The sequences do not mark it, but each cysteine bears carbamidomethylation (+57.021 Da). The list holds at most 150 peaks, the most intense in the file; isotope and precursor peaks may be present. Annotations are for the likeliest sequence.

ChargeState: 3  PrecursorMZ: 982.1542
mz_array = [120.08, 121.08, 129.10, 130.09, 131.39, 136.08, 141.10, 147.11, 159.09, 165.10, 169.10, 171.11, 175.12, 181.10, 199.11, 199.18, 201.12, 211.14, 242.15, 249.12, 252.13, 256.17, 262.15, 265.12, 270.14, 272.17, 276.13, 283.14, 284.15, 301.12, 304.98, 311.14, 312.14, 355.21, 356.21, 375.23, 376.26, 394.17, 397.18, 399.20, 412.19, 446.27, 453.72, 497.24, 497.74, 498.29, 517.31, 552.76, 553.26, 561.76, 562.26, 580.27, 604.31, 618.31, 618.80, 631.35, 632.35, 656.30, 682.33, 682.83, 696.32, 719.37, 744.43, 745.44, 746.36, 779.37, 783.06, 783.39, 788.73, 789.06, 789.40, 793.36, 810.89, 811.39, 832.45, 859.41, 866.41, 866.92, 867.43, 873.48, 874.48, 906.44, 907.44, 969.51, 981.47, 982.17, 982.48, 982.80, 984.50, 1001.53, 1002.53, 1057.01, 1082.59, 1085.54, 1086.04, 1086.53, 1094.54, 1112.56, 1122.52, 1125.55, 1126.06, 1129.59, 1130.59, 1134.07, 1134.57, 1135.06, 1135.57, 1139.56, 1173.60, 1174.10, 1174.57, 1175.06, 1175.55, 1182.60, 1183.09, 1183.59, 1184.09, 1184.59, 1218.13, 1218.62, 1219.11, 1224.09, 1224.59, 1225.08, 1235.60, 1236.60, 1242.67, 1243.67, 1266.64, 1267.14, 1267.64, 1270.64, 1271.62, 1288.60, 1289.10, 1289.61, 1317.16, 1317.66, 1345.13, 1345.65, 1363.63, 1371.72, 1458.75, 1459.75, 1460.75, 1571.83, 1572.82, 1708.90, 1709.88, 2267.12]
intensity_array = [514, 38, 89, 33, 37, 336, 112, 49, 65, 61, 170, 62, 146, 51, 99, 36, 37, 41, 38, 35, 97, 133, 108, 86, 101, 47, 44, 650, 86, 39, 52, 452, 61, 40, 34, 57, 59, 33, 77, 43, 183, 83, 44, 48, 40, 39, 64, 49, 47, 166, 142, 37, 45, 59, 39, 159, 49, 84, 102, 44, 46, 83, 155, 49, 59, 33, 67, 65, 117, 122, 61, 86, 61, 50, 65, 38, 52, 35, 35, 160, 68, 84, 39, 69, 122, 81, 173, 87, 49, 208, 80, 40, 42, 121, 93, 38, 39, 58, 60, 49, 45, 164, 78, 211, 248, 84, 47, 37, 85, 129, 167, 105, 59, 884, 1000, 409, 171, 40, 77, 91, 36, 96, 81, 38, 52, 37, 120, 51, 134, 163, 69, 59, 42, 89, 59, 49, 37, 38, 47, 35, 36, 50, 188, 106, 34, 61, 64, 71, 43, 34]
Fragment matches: 175.12 is y1; 618.31 is y5; 719.37 is y6; 832.45 is y7; 969.51 is y8; 1082.59 is y9; 1270.64 is y11; 1174.57 is y20^2; 1224.09 is y21^2; 1288.60 is y22^2; 1345.13 is y23^2; 256.17 is b3; 498.29 is b5; 744.43 is b7; 1001.53 is b9; 866.41 is b16^2; 1057.01 is b19^2; 859.41 is y15-18^2; 984.50 is b9-17; 779.37 is b14-18^2; 120.08 is immonium F; 121.08 is immonium F isotope; 745.44 is b7 isotope; 866.92 is b16^2 isotope; 1002.53 is b9 isotope; 1175.06 is y20^2 isotope; 1175.55 is y20^2 2nd isotope; 1224.59 is y21^2 isotope; 1225.08 is y21^2 2nd isotope; 1289.10 is y22^2 isotope; 1289.61 is y22^2 2nd isotope
Call: AALLEVFQEAHEQSVGMLHLTESINR with a sodium ion in place of a proton (+21.982 Da); the site is not settled
Confidence: fairly high
Protein match: DNA replication licensing factor MCM3 (Mcm3, P25206)
Position in protein: 753-778

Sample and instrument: Sample source (organism): Mus musculus. The sample: material: male germ cells; fraction: fraction 4. Protein cleavage by trypsin. The instrument was Q Exactive HF, and the fragmentation method was HCD.